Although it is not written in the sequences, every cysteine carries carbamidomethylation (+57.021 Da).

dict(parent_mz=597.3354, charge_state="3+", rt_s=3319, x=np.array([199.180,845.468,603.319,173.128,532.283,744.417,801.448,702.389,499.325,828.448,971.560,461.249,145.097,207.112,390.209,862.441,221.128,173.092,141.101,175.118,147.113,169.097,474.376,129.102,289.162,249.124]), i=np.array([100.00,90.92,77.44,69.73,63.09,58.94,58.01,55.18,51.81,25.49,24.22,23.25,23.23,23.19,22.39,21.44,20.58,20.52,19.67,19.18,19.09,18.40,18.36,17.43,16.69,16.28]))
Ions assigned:
175.118 → y1 +R
289.162 → y3 +GG
390.209 → y4 +T
461.249 → y5 +A
532.283 → y6 +A
603.319 → y7 +A
702.389 → y8 +V
801.448 → y9 +V
971.560 → y11 +GI
199.180 → a2
141.101 → internal PA-CO
145.097 → internal AT-CO
169.097 → internal PA
173.092 → internal AT
Proposed sequence: LLPATEGHGIVVAAATGGR [very strong, 99%]
Elemental formula: C78H132N24O24 | Theoretical neutral mass: 1788.9846 Da | Explained intensity: 56% | Backbone bonds with an ion: 9 of 18 | Order not shown by the fragments: L1-H8, G9-I10

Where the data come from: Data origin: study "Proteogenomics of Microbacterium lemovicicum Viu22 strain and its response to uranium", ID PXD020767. Source organism: Microbacterium sp. LEw-1055. Conditions of this sample: strain: Viu22. Digestion enzyme: trypsin. Mass spectrometer: Q Exactive HF.